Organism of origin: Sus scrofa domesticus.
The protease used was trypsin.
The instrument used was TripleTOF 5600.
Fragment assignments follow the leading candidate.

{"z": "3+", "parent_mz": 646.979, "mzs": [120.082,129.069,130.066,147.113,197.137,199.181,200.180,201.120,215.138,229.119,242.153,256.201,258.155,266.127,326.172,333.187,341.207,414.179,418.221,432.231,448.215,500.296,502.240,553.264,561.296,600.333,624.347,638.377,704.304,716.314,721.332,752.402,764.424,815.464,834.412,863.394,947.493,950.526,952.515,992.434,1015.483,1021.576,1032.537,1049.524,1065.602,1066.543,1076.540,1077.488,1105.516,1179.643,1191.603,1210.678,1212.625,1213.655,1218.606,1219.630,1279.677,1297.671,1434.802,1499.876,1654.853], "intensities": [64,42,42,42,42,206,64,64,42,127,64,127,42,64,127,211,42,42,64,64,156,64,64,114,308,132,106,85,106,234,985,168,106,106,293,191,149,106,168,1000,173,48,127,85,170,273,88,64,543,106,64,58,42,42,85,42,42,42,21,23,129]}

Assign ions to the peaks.
- immonium F, 120.082
- a2, 215.138
- internal LD, 229.119
- y2-18, 258.155
- y3, 333.187
- y4, 448.215
- b9^2, 553.264
- y5, 561.296
- y6-17, 704.304
- b6, 716.314
- y6, 721.332
- y7, 834.412
- b7, 863.394
- y8, 947.493
- b8, 992.434
- y9, 1076.540
- b9, 1105.516
- b10, 1218.606

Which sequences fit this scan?
ELRSDDFELLC[+57.0215]LDGTR, probability 99%

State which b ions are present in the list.
b6, b7, b8, b9 and b10.

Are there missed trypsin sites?
The missed-cleavage count is 1, with no cut after R3.

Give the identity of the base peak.
Assignment for m/z 992.434: b8, i.e. the first 8 residues (ELRSDDFE), charge 1+.